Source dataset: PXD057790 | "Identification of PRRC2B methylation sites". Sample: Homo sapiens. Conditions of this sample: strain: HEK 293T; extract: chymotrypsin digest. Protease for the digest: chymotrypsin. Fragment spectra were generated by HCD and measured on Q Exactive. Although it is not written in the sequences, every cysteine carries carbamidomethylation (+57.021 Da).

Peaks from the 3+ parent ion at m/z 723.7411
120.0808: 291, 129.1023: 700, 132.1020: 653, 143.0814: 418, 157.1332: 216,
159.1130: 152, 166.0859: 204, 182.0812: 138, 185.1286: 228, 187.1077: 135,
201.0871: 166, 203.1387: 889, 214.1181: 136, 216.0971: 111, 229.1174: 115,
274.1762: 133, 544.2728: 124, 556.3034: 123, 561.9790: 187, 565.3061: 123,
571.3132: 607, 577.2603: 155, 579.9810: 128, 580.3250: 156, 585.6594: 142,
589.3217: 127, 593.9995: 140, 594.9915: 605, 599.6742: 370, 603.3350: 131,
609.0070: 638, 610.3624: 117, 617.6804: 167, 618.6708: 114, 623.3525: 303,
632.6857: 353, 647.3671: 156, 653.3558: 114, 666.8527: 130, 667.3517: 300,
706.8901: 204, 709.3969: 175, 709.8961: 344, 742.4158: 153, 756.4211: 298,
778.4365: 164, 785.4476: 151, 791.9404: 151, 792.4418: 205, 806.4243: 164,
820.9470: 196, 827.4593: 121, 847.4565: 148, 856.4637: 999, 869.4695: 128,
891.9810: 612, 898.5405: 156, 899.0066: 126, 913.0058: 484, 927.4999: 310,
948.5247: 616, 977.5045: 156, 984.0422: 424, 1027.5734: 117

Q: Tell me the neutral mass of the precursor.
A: A neutral mass of 2168.201 Da follows from (m/z − 1.00728) × 3.

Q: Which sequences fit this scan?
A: KQSAEKLIEEKGAVEALAAAL (0.99)

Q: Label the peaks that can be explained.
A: 120.0808 b2-H2O²⁺, 132.1020 y1, 185.1286 y2-H2O, 203.1387 y2, 214.1181 internal-AAA, 274.1762 y3, 544.2728 b5, 706.8901 b13²⁺, 756.4211 b14²⁺, 785.4476 b7, 820.9470 b15²⁺, 847.4565 b16-H2O²⁺, 856.4637 b16²⁺, 898.5405 b8, 913.0058 b17²⁺, 948.5247 b18²⁺, 984.0422 b19²⁺, 1027.5734 b9

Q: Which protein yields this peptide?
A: Nucleolar RNA helicase 2 (DDX21, Q9NR30), residues 595 to 615.

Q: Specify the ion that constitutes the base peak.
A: m/z 856.4637 is identified as b16²⁺, representing the first 16 residues (KQSAEKLIEEKGAVEA), charge 2+.

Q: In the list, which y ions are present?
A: y1, y2 and y3.

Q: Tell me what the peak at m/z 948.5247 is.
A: m/z 948.5247 is due to b18²⁺, that is, the first 18 residues (KQSAEKLIEEKGAVEALA), charge 2+.